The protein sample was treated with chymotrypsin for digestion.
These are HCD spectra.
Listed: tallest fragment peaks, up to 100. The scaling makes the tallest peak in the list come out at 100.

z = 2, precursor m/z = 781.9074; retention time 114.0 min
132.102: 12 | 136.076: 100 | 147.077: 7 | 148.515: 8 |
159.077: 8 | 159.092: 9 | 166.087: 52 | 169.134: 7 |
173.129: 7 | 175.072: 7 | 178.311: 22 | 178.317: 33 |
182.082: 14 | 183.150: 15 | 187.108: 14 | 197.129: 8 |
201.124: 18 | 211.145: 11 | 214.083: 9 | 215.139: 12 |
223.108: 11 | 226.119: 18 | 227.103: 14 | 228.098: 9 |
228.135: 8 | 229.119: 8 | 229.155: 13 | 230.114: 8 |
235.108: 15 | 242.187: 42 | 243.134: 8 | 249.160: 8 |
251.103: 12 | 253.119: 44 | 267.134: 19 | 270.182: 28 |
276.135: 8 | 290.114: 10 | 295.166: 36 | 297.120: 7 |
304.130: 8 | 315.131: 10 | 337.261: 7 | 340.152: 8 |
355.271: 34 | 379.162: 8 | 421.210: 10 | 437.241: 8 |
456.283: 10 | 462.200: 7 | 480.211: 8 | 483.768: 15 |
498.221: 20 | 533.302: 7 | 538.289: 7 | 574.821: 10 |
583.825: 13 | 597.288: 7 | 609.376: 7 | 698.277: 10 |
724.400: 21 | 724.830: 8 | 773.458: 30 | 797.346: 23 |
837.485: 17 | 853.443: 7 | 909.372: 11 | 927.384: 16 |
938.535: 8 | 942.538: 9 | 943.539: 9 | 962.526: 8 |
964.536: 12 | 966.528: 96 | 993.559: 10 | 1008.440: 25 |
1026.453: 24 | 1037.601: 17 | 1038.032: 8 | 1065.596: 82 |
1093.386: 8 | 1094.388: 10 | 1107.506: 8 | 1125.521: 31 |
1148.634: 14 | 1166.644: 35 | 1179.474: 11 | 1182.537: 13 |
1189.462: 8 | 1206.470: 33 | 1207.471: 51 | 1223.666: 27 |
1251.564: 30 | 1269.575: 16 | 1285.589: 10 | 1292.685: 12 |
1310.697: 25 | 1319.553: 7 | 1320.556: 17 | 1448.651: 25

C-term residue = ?
Phenylalanine, symbol F.

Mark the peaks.
y_1 (166.087); y_2 (253.119); y_3 (340.152); y_5 (498.221); y_6 (597.288); b_2 (211.145); b_5 (609.376); b_6 (724.400); b_7 (837.485); b_8 (966.528); b_8^2+ (483.768); b_9 (1065.596); b_9^2+ (533.302); b_10 (1166.644); b_10^2+ (583.825); b_11 (1223.666); b_12 (1310.697); y_2-18 (235.108); y_4-18 (379.162); y_5-18 (480.211); b_10-18 (1148.634); b_10-18^2+ (574.821); b_12-18 (1292.685); a_2 (183.150); a_8 (938.535); a_9 (1037.601)

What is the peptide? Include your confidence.
LPRLEDLEVTGSSF (confidence 99%)